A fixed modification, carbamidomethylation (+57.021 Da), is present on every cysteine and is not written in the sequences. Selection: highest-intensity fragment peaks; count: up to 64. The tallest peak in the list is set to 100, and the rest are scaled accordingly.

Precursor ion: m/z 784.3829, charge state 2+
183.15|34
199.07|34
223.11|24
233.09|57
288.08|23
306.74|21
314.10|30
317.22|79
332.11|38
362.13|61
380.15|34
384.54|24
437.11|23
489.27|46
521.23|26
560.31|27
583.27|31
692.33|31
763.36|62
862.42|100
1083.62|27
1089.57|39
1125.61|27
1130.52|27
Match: YSEVNIVASSQDQK
Conf.: 0.90
Formula: C66H106N18O26 | Theoretical neutral mass: 1566.7526 Da | Mass error: -0.8 ppm | Bond coverage: 5 of 13 | Protein match: Phosphoserine aminotransferase (serC, Q1LQH5) | Residues: 133-146 | Order not fixed by the main ion series: Y1-E3, N5-I6, S9-K14
Marked peaks: 862.42 y8, 763.36 y7, 362.13 b3-H2O, 233.09 b2-H2O, 1089.57 y10, 380.15 b3, 692.33 y6, 223.11 a2

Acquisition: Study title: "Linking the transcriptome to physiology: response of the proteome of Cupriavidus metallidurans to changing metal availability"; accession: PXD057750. Taxonomy: Cupriavidus metallidurans CH34. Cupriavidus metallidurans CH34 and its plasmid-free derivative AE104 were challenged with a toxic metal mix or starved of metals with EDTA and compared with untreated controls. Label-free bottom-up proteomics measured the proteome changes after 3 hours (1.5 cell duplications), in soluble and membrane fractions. Peptides were produced with trypsin as the protease. Fragmentation by HCD; spectra measured on Orbitrap Exploris 480.